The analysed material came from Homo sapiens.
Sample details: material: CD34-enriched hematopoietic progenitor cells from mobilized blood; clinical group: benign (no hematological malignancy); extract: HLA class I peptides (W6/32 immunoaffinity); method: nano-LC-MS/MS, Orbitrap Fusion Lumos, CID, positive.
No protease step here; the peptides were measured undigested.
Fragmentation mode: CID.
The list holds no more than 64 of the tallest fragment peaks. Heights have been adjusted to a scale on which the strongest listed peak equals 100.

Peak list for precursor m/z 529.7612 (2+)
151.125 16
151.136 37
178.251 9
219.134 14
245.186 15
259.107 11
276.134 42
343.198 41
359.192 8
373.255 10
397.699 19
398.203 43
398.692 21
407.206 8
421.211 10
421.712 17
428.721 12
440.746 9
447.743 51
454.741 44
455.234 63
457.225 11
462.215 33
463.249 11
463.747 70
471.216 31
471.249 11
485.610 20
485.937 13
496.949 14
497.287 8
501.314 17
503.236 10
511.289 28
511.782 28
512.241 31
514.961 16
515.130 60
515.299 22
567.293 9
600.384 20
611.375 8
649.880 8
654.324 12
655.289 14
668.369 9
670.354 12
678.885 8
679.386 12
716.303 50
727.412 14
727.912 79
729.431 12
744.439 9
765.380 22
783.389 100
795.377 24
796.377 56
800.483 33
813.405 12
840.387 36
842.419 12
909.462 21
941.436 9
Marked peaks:
* 219.13 = y2+
* 655.29 = y6+
* 783.39 = y7+
* 276.13 = b2+
* 567.29 = b4+
* 654.32 = b5+
* 840.39 = b7+
* 941.44 = b8+
* 765.38 = y7-H2O+
* 259.11 = b2-NH3+
* 462.22 = b8-H2O++
Peptide: FQKYSGETV
ID confidence: very high
Modifications: none
Calculated mass: 1057.5080 Da
Matched intensity: 20%
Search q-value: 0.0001
Protein match: Complex I assembly factor TIMMDC1, mitochondrial (TIMMDC1, Q9NPL8)
Position in protein: 209-217
Order taken from the database: F1-Q2, G6-E7